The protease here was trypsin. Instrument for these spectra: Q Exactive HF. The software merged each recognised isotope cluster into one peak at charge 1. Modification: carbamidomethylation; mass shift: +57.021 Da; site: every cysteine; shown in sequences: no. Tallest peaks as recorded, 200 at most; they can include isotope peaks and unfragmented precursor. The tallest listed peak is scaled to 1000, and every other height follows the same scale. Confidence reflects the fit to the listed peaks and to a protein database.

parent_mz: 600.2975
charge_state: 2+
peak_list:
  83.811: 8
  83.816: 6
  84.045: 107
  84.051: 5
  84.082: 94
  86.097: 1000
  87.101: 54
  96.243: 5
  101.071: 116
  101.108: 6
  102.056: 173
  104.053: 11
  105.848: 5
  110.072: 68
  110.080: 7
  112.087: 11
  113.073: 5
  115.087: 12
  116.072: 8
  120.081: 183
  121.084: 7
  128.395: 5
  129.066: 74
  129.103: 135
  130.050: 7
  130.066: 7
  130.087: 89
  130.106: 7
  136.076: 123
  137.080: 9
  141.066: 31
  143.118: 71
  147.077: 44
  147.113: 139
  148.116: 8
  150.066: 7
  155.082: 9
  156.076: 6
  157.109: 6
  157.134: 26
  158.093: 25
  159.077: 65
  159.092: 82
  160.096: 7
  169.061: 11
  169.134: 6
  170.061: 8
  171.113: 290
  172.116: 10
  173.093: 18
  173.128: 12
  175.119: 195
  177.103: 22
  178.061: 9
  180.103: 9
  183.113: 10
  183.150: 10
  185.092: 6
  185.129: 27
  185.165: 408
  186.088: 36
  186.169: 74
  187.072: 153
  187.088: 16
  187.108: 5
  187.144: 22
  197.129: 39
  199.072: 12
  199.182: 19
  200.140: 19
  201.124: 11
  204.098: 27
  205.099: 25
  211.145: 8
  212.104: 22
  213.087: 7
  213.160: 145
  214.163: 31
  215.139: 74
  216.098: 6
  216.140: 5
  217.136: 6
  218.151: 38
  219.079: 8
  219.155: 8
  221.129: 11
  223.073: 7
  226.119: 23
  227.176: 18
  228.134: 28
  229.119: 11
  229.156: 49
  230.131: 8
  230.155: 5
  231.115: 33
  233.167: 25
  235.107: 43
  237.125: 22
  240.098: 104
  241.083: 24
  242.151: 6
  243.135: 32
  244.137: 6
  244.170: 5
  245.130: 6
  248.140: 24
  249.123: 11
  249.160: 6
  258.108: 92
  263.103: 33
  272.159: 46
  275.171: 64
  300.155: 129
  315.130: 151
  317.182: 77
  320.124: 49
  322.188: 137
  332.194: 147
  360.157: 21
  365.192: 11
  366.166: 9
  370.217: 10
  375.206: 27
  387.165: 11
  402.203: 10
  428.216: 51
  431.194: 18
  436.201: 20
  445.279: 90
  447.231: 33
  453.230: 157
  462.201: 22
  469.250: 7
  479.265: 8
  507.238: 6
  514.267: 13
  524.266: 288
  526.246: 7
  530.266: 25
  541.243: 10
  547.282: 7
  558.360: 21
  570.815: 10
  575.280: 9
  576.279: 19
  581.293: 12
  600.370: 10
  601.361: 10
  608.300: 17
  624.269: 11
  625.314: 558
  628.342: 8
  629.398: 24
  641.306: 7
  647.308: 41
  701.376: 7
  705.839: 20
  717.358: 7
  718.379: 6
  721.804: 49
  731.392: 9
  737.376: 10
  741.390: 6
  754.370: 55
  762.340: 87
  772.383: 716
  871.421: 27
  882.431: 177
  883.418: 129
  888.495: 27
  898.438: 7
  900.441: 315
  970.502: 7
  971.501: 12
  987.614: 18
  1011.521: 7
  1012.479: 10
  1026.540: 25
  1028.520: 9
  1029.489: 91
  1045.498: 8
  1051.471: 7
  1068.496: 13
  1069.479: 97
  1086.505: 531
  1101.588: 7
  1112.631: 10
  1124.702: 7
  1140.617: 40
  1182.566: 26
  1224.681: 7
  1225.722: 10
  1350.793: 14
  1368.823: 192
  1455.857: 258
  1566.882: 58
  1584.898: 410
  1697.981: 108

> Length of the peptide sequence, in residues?
10 residues in total.

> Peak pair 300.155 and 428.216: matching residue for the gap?
With a residue mass of 128.059, glutamine (Q) matches the gap of 128.061.

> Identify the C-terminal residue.
R, that is, arginine.

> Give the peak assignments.
175.119: y1 +R, 322.188: y2 +F, 453.230: y3 +M, 524.266: y4 +A, 625.314: y5 +T, 772.383: y6 +F, 900.441: y7 +Q, 1029.489: y8 +E, 1086.505: y9 +G, 171.113: b2 +IG, 300.155: b3 +E, 428.216: b4 +Q, 575.280: b5 +F, 157.109: y1-H2O, 158.093: y1-NH3, 436.201: y3-NH3, 507.238: y4-NH3, 754.370: y6-H2O, 882.431: y7-H2O, 883.418: y7-NH3, 1068.496: y9-H2O, 1069.479: y9-NH3, 143.118: a2, 272.159: a3, 155.082: internal TA-H2O, 159.077: internal GE-CO, 169.061: internal GE-H2O, 173.093: internal TA, 187.072: internal GE, 221.129: internal FT-CO, 231.115: internal FT-H2O, 240.098: internal EQ-H2O, 249.123: internal FT, 258.108: internal EQ, 315.130: internal GEQ, 462.201: internal GEQF, 84.045: imm. E-H2O, 86.097: imm. L/I, 101.071: imm. Q, 102.056: imm. E, 104.053: imm. M, 112.087: imm. R-NH3, 120.081: imm. F, 87.101: imm. L/I iso1, 121.084: imm. F iso1, 172.116: b2 iso1

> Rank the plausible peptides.
  IGEQFTAMFR (secure, 99%)

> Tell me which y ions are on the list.
y1, y2, y3, y4, y5, y6, y7, y8 and y9.

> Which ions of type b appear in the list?
b2, b3, b4 and b5.

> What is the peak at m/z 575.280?
Peak at m/z 575.280, assigned b5: the first 5 residues (IGEQF), charge 1+.

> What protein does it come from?
Tubulin beta chain (SMACR_00640, A0A8S8ZB69), residues 335 to 344 (not unique: other genes encoding it, 2).